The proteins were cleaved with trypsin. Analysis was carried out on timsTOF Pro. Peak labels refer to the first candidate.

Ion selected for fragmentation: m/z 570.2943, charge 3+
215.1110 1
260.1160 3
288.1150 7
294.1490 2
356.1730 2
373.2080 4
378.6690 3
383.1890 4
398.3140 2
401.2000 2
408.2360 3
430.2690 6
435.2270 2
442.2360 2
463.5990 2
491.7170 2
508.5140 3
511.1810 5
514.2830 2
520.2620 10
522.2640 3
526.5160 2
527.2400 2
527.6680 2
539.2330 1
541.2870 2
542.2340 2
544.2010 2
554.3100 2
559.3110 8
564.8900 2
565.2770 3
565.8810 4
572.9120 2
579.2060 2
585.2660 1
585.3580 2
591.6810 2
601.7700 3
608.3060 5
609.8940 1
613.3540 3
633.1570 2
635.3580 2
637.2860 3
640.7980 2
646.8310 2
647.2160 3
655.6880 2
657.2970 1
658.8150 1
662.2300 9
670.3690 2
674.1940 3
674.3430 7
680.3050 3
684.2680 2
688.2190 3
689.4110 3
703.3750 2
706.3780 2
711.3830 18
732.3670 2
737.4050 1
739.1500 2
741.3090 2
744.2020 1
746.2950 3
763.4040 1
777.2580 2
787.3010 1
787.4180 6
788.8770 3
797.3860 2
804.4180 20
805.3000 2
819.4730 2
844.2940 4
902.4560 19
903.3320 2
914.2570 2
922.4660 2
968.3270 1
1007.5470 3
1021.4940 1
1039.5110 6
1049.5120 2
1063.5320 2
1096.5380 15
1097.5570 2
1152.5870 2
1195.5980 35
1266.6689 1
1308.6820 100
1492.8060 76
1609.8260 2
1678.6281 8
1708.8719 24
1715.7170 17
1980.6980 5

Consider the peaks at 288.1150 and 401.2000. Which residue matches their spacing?
The observed gap, 113.0850, agrees with the residue mass of leucine or isoleucine (L/I), 113.0841.

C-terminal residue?
That is arginine (R).

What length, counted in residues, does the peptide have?
It has 16 residues.

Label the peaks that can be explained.
430.2690 → y4
559.3110 → y5 +E
674.3430 → y6 +D
787.4180 → y7 +I
902.4560 → y8 +D
1039.5110 → y9 +H
520.2620 → y9^2+
1096.5380 → y10 +G
1195.5980 → y11 +V
1308.6820 → y12 +L
711.3830 → y13^2+ +L
1492.8060 → y14 +A
804.4180 → y15^2+ +D
288.1150 → b3 +TDA
401.2000 → b4 +L
514.2830 → b5 +L
613.3540 → b6 +V
670.3690 → b7 +G
922.4660 → b9 +HD
732.3670 → b14^2+
1021.4940 → y9-H2O
383.1890 → b4-H2O
373.2080 → a4
585.3580 → a6
1708.8719 → p

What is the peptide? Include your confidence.
TDALLVGHDIDEAIAR
Confidence in the match: almost certain, 99%

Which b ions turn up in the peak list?
b3, b4, b5, b6, b7, b9 and b14.

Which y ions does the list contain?
y4, y5, y6, y7, y8, y9, y10, y11, y12, y13, y14 and y15.

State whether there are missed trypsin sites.
Missed sites: 0.

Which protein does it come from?
Uncharacterized protein (PDIGIT_LOCUS1872, A0A9W4XEF1), residues 231 to 246.